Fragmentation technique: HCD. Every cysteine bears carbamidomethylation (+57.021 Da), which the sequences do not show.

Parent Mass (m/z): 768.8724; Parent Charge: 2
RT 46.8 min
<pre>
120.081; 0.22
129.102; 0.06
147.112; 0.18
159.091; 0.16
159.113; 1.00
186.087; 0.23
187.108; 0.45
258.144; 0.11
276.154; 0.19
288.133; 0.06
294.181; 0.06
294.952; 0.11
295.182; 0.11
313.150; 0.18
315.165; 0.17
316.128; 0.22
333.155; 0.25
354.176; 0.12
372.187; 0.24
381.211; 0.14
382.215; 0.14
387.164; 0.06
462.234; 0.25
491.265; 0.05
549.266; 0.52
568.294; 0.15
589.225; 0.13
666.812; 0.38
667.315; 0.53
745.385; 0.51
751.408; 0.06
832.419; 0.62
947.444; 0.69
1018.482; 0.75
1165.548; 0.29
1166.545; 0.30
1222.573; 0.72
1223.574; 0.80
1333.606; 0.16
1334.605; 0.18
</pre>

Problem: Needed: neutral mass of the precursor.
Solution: With 1.00728 as the proton mass, (m/z − 1.00728) × 2 = 1535.730 Da.

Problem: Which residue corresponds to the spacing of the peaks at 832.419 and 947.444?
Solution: A difference of 115.025 is observed; it matches aspartate (D), residue mass 115.027.

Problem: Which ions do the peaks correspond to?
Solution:
immonium F: 120.081
y_1-H2O: 129.102
y_1: 147.112
immonium W: 159.091
a_2: 159.113
int QG: 186.087
b_2: 187.108
y_2-H2O: 258.144
y_2: 276.154
int WE-CO: 288.133
b_3: 315.165
int WE: 316.128
int QGF: 333.155
b_4-H2O: 354.176
b_4: 372.187
y_3: 462.234
y_4: 549.266
y_12-H2O^2: 666.812
y_12-H2O^2+i: 667.315
y_6: 745.385
y_7: 832.419
y_8: 947.444
y_9: 1018.482
y_10: 1165.548
y_10+i: 1166.545
y_11: 1222.573
y_11+i: 1223.574
y_12-NH3: 1333.606
y_12-NH3+i: 1334.605

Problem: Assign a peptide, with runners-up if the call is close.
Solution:
1. SVQGFADSPVSWEK [99%]

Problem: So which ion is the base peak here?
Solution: The ion a_2 accounts for m/z 159.113: the first 2 residues (SV), charge 1+, minus CO.

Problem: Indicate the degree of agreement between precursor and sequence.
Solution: Since the calculated m/z is 768.8701, the error works out to +3.0 ppm.

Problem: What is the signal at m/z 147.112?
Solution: m/z 147.112 is assigned as y_1, that is, the last residue (K), charge 1+.

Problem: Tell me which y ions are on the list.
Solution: y1, y2, y3, y4, y6, y7, y8, y9, y10 and y11.